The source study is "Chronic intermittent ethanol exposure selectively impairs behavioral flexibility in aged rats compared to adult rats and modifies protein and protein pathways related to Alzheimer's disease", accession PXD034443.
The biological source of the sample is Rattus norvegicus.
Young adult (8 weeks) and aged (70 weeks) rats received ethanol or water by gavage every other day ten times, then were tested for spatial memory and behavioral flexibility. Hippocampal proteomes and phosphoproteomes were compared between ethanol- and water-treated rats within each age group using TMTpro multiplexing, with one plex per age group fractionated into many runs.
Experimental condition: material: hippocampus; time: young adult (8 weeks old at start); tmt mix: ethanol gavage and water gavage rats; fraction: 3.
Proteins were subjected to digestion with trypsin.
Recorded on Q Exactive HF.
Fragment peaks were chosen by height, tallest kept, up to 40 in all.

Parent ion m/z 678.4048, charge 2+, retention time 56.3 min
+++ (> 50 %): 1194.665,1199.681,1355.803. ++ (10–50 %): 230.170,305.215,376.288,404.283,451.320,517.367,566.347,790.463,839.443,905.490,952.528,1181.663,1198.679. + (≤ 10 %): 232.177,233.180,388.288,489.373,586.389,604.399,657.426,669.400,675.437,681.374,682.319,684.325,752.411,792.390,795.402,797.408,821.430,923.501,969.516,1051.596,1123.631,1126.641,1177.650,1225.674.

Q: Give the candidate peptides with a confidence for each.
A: [+304.2071]-VLSADDK[+304.2071]
P(correct): 99%

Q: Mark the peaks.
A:
- 1355.803: parent
- 404.283: b1
- 952.528: y6
- 451.320: y1
- 839.443: y5
- 905.490: b6
- 790.463: b5
- 517.367: b2
- 566.347: y2
- 305.215: intact tag
- 376.288: a1
- 752.411: y4
- 604.399: b3
- 681.374: y3
- 675.437: b4
- 669.400: parent-H2O 2+
- 657.426: b4-H2O
- 821.430: y5-H2O
- 586.389: b3-H2O
- 489.373: a2

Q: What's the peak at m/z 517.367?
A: m/z 517.367: b2, the first 2 residues (VL), charge 1+.

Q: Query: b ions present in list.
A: b1, b2, b3, b4, b5 and b6.

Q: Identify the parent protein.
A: Hemoglobin subunit alpha-1/2 (Hba1, P01946), residues 2 to 8 (other genes whose proteins hold it: 3).